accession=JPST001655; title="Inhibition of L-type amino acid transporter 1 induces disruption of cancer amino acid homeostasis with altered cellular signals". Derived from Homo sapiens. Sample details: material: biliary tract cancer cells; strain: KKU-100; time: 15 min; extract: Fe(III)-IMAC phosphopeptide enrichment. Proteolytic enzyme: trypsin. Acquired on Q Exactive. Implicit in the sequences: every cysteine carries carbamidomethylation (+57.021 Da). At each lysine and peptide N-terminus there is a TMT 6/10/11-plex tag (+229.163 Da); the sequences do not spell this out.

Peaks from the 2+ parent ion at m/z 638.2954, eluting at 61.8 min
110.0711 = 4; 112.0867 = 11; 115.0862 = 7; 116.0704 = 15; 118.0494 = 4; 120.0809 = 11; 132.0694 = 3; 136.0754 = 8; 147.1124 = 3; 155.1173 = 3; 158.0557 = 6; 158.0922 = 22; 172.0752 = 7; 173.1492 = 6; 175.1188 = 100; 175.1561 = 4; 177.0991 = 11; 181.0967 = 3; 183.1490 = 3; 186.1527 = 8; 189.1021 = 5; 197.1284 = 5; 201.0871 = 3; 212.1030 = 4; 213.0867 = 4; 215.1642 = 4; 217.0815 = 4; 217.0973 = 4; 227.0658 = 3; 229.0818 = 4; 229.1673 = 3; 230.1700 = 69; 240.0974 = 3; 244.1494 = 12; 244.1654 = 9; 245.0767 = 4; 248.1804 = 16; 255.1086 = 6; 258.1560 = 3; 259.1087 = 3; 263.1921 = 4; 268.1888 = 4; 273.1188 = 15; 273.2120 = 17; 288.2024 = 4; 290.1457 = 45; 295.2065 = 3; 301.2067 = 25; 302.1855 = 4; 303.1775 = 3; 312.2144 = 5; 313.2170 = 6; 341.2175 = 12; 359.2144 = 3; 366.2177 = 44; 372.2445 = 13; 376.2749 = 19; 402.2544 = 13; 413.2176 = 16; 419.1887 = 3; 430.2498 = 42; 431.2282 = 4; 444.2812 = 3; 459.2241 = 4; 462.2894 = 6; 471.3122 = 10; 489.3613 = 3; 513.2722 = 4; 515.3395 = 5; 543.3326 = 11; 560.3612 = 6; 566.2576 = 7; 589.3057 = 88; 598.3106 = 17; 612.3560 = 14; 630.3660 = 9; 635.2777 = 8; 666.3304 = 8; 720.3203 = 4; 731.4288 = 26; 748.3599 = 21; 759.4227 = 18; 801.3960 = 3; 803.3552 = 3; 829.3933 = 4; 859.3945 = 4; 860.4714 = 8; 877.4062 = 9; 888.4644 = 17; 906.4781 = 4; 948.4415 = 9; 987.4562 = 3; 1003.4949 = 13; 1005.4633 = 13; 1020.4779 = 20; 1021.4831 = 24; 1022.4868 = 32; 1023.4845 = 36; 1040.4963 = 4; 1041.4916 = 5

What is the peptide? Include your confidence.
AEIS[Phospho]FEDR (prob. 99%)

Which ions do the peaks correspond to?
- 175.1188: y1
- 290.1457: y2
- 419.1887: y3
- 566.2576: y4
- 301.2067: b1
- 430.2498: b2
- 543.3326: b3
- 158.0922: y1-NH3
- 273.1188: y2-NH3
- 635.2777: y5-H3PO4
- 748.3599: y6-H3PO4
- 877.4062: y7-H3PO4
- 612.3560: b4-H3PO4
- 759.4227: b5-H3PO4
- 888.4644: b6-H3PO4
- 1003.4949: b7-H3PO4
- 273.2120: a1
- 402.2544: a2
- 515.3395: a3
- 589.3057: precursor-H3PO4²⁺
- 217.0815: int. ED-CO
- 227.0658: int. ED-H2O
- 245.0767: int. ED
- 112.0867: imm(R-NH3)
- 120.0809: imm(F)
- 230.1700: whole tag